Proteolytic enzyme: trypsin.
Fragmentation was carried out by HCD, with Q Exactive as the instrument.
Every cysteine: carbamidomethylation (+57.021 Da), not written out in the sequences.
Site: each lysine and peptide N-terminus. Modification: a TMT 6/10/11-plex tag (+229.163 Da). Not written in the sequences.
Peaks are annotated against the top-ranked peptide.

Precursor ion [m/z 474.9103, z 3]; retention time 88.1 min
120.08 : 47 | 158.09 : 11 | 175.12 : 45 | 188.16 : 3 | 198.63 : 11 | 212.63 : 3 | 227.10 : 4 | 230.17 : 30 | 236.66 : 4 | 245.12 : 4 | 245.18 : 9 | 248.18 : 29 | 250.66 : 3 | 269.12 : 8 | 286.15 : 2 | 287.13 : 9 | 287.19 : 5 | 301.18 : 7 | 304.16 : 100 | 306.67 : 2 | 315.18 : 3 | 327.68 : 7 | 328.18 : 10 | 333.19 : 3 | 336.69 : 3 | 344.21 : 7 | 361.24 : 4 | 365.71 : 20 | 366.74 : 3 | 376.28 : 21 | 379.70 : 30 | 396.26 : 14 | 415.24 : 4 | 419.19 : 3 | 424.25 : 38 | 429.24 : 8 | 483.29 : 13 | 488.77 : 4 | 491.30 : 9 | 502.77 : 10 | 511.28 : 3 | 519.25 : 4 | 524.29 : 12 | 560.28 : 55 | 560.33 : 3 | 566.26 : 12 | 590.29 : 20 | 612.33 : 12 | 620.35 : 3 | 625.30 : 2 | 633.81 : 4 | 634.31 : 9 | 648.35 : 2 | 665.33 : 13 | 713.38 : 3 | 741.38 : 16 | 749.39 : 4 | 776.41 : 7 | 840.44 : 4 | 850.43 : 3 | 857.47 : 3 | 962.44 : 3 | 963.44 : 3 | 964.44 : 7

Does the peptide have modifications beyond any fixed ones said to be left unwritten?
Negative.

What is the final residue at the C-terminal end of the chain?
Arginine, i.e. R.

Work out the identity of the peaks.
mz,ion
175.12,y1 +R
304.16,y2 +E
419.19,y3 +D
566.26,y4 +F
665.33,y5 +V
344.21,b1 +N
250.66,b2^2 +R
315.18,b3^2 +E
379.70,b4^2 +E
857.47,b5 +V
429.24,b5^2
502.77,b6^2 +F
560.28,b7^2 +D
158.09,y1-17
286.15,y2-18
287.13,y2-17
483.29,b2-17
612.33,b3-17
306.67,b3-17^2
741.38,b4-17
840.44,b5-17
120.08,imm. F
230.17,whole tag

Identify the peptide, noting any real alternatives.
NREEVFDER 0.99

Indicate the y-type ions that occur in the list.
y1, y2, y3, y4 and y5.